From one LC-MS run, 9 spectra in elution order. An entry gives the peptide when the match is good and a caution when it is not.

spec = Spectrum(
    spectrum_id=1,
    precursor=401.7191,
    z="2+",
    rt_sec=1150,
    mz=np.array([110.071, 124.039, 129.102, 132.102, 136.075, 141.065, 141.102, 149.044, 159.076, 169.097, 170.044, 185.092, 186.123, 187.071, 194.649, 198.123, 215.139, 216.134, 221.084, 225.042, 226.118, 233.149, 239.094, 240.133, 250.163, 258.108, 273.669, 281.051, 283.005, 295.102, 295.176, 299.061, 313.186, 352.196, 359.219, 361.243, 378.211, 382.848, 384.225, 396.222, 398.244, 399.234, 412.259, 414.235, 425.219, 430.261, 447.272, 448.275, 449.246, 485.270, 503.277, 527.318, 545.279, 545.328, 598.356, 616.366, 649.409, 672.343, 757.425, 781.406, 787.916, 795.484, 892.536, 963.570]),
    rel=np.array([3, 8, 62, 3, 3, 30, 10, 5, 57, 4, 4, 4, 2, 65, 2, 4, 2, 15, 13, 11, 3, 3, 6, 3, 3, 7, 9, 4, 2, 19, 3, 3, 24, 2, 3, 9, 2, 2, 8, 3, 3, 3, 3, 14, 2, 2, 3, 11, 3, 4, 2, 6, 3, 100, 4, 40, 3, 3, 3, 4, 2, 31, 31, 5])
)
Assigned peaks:
mz,ion
132.102,y1+
141.102,int(AP-CO)
159.076,a2+
169.097,int(AP)
185.092,int(PS)
187.071,b2+
198.123,int(SK-H2O)
215.139,y2-H2O+
216.134,int(SK)
233.149,y2+
258.108,b3+
295.176,int(PSK-H2O)
313.186,int(PSK)
361.243,y3+
384.225,int(APSK)
414.235,int(PSKT)
430.261,y4-H2O+
448.275,y4+
527.318,y5-H2O+
545.328,y5+
598.356,y6-H2O+
616.366,y6+
Assignment: GEAPSKTL
Est. probability: 98%
Explained intensity: 56%; Organism: Homo sapiens; Measured neutral mass: 801.424 Da

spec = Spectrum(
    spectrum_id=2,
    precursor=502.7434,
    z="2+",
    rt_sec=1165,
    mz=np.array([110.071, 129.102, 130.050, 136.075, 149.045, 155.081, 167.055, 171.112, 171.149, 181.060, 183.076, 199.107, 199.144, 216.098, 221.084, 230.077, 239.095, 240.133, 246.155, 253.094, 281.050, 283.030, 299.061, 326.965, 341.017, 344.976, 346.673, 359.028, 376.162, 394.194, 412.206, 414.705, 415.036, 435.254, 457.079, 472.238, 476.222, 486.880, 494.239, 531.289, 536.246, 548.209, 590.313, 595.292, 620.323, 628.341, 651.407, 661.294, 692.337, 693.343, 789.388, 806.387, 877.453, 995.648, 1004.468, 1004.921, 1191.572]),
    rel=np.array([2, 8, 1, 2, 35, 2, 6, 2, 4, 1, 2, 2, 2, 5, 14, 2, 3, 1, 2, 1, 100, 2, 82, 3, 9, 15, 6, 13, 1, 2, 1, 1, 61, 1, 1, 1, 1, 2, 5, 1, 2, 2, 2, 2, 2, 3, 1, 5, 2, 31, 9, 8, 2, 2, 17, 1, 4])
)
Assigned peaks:
mz,ion
110.071,imm H
136.075,imm Y
216.098,b2+
376.162,y3+
412.206,b8++
548.209,y5+
661.294,y6+
789.388,y7+
Assignment: SQKLGDHGY
Est. probability: 75%
Measured neutral mass: 1003.472 Da

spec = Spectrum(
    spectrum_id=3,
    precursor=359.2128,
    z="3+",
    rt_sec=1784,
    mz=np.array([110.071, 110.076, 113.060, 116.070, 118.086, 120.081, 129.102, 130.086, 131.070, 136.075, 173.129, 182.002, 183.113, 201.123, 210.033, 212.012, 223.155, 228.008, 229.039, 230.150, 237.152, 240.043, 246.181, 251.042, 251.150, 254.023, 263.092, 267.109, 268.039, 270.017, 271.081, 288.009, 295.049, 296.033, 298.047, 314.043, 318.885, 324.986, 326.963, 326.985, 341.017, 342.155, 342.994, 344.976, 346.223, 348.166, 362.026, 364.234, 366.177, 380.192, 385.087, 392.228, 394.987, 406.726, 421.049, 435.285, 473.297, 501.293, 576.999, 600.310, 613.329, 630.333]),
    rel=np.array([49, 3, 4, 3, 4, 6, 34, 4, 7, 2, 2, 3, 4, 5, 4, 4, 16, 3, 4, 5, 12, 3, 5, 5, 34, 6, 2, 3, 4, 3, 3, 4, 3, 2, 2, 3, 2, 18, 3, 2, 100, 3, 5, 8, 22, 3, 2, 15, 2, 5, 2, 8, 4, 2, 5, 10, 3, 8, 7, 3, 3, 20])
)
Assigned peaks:
mz,ion
110.071,imm H
118.086,y1+
223.155,a2+
246.181,y2+
251.150,b2+
346.223,b3-H2O+
348.166,int(HEV-H2O)
364.234,b3+
366.177,int(HEV)
380.192,int(IHE)
406.726,b7-H2O++
473.297,a4+
501.293,b4+
630.333,b5+
Assignment: HLIHEVTKV
Est. probability: 90%
Explained intensity: 36%; Organism: Homo sapiens; Measured neutral mass: 1074.617 Da

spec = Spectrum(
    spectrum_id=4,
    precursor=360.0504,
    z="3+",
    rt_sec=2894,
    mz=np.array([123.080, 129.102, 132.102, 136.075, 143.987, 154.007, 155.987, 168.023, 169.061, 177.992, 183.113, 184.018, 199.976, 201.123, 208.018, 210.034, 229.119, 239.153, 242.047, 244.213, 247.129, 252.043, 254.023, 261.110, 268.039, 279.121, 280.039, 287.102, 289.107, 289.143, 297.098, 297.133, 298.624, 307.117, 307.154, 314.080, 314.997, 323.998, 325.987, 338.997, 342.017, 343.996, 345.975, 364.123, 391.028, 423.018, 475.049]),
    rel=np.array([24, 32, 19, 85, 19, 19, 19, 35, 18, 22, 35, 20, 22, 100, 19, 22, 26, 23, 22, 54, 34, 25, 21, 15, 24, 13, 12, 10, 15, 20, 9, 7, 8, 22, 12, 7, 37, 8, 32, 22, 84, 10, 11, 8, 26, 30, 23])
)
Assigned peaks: no ion series assigned
Assignment: no peptide assigned
Measured neutral mass: 1077.129 Da

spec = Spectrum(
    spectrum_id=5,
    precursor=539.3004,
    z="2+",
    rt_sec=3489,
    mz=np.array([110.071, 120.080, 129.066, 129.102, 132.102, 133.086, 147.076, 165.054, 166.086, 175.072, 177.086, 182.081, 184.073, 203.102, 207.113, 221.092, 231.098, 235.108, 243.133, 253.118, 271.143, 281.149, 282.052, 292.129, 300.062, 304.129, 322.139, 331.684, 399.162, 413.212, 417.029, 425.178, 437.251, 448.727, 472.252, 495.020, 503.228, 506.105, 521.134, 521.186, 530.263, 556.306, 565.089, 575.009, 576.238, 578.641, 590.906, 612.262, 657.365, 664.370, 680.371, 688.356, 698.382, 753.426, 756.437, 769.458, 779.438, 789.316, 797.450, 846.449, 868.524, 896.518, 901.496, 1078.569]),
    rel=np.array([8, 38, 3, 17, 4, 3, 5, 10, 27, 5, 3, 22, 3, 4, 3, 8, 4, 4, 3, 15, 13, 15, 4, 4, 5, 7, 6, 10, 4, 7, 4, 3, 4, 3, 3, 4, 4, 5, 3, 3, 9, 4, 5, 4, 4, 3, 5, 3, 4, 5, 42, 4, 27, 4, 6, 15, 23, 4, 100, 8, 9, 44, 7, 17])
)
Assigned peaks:
mz,ion
182.081,y1+
281.149,y2+
556.306,b5+
769.458,a7+
797.450,b7+
868.524,a8+
896.518,b8+
Assignment: QAVKELQVY
Est. probability: 65%
Measured neutral mass: 1076.586 Da

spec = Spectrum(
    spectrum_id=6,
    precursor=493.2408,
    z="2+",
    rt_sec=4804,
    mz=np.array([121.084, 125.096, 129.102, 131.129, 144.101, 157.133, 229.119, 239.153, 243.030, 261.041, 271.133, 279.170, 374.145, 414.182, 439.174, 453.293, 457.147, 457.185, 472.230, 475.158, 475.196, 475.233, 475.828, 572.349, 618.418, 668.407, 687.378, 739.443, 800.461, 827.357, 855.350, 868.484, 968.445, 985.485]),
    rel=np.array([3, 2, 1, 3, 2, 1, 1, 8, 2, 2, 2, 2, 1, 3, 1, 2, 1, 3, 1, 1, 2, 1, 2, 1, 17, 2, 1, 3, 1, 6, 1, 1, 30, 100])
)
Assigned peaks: no ion series assigned
Assignment: not identified
Measured neutral mass: 984.467 Da

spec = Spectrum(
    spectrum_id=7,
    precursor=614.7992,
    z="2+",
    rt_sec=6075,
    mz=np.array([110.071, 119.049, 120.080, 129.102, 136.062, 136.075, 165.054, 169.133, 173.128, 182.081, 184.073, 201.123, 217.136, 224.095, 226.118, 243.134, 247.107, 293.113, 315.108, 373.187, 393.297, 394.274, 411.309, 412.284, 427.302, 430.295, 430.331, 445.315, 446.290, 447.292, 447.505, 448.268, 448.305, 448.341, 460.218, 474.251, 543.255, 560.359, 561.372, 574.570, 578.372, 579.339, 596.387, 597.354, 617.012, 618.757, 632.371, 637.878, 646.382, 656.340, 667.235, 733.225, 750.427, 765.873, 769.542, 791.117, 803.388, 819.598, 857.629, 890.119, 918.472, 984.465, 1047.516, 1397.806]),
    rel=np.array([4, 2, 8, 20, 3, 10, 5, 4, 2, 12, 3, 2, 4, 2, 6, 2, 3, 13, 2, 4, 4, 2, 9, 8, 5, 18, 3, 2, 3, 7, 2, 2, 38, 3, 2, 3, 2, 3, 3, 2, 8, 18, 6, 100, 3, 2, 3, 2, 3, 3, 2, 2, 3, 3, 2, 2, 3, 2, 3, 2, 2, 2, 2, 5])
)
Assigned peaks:
mz,ion
120.080,imm F
136.075,imm Y
182.081,y1+
217.136,a2+
293.113,y2-H2O+
918.472,b8+
984.465,y8+
1047.516,b9+
Assignment: LMPQFSTIEY
Est. probability: 90%
Explained intensity: 13%; Organism: Homo sapiens; Measured neutral mass: 1227.584 Da

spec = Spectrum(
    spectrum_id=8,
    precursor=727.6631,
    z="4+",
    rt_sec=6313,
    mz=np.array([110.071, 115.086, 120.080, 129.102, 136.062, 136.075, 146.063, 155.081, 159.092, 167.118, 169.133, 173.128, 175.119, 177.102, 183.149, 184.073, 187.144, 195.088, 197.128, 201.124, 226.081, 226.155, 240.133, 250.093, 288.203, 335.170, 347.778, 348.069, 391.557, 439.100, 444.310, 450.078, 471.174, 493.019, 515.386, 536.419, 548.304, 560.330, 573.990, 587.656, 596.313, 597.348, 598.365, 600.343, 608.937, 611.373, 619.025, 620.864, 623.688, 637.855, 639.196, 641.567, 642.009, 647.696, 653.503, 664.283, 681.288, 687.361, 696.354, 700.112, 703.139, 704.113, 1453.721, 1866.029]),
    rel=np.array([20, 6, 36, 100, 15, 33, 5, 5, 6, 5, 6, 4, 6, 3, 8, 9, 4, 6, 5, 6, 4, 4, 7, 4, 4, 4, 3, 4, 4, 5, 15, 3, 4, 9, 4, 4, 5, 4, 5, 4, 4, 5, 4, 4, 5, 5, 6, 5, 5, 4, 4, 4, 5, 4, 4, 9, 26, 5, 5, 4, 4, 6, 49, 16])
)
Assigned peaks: no ion series assigned
Assignment: no peptide assigned
Measured neutral mass: 2906.623 Da

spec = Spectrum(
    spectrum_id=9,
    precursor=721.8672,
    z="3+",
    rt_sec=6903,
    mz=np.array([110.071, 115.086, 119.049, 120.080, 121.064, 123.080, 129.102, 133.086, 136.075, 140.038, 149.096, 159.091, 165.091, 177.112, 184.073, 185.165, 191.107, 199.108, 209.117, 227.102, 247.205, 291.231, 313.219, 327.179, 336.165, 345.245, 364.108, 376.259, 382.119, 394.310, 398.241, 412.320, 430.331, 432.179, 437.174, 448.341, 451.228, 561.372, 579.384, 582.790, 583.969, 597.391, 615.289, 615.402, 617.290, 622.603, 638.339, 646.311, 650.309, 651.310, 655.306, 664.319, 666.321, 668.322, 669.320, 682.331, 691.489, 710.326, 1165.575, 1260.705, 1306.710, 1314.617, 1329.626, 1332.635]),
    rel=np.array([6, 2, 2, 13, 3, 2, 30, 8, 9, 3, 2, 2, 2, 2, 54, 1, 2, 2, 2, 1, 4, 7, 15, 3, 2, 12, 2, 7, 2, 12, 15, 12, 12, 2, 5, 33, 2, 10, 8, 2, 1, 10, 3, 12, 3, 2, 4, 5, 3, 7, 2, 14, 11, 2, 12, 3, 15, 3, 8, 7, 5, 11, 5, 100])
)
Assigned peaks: no ion series assigned
Assignment: none found
Measured neutral mass: 2162.580 Da

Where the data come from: This sample is of Homo sapiens origin. MHC-I associated peptides dried, solubilized in 5% ACN/4% formic acid, separated on 25 cm Aurora C18 column with 106-min gradient on Vanquish Neo UHPLC; Orbitrap Ascend, DDA with HCD 27%. Experimental condition: strain: CAMA-1; material: cell line; health: breast adenocarcinoma (HR+); treatment: abemaciclib. Protease treatment was omitted before the peptides were measured. Source instrument: LTQ FT.